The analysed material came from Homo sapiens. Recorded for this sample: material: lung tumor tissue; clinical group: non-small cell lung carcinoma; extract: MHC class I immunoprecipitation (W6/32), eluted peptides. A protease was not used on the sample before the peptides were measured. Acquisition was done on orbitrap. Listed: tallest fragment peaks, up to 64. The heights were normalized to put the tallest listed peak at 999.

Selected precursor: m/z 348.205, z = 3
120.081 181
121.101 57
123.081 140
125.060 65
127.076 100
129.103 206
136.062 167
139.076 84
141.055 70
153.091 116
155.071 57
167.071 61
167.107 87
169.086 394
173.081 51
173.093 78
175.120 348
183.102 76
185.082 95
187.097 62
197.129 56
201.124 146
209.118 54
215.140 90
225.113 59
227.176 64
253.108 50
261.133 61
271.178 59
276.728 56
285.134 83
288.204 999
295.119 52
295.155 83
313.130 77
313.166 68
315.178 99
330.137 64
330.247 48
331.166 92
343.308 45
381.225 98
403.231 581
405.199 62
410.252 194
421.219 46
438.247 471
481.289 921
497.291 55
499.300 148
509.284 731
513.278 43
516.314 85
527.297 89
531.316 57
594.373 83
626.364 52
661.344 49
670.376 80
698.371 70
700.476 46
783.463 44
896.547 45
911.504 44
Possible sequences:
1. EIRGALDLR, probability 99%
Cleavages seen: 4 of 8
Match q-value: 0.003
Organism: Homo sapiens
Precursor neutral mass: 1041.593 Da
Peak assignments: 175.120 [y1], 288.204 [y2], 403.231 [y3], 516.314 [y4], 527.297 [b5], 271.178 [y2-17], 626.364 [y6-18], 381.225 [b3-18], 438.247 [b4-18], 509.284 [b5-18], 215.140 [a2], 499.300 [a5]